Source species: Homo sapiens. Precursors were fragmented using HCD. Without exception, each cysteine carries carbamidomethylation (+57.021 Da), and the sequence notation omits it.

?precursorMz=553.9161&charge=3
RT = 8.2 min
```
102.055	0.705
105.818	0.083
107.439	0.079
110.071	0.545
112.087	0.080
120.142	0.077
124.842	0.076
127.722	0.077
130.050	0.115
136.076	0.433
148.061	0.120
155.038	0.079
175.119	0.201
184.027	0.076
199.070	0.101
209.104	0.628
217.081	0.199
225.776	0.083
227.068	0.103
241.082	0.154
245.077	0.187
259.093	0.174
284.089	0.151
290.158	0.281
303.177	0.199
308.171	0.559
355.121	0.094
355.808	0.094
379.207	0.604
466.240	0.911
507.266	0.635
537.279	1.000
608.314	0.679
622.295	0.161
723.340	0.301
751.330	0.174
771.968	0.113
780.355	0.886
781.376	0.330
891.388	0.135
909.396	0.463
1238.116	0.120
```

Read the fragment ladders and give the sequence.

From precursor m/z 553.9161 and charge 3+, the neutral mass comes to 1658.726 Da.

y series, C-terminal residue first, counted from water plus a proton (19.018):
y1 175.119: +156.101 = R
y2 303.177: +128.058 = Q
y3 466.240: +163.063 = Y
y4 537.279: +71.039 = A
y5 608.314: +71.035 = A
y6 723.340: +115.026 = D
y7 780.355: +57.015 = G
y8 909.396: +129.041 = E
Subtracting the last y ion from MH+: 750.34 = an open gap

For the b series, read from the N-terminus and start from a proton (1.007):
b2 209.104: +208.097 = perhaps A + H (order unknown)
b3 308.171: +99.067 = V
b4 379.207: +71.036 = A
b5 507.266: +128.059 = Q
b6 622.295: +115.029 = a mass that would fit D
b7 751.330: +129.035 = E

These singly charged ions give only part of the sequence: <208.097>VAQ<115.029>EEGDAAYQR.

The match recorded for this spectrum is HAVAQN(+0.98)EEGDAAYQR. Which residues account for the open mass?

208.097 = HA (calculated 208.096)
115.029 = N(+0.98) (calculated 115.027)
Peptide mass: 1658.728 Da (calculated).

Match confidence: 95%
What each peak is: 175.119 y(1), 303.177 y(2), 466.240 y(3), 537.279 y(4), 608.314 y(5), 723.340 y(6), 780.355 y(7), 909.396 y(8), 209.104 b(2), 308.171 b(3), 379.207 b(4), 507.266 b(5), 622.295 b(6), 751.330 b(7), 891.388 y(8)-18, 290.158 b(3)-18, 217.081 int(N(+0.98)E-28), 227.068 int(N(+0.98)E-18), 241.082 int(EE-18), 245.077 int(N(+0.98)E), 259.093 int(EE), 102.055 imm(E), 110.071 imm(H), 112.087 imm(R-17), 136.076 imm(Y)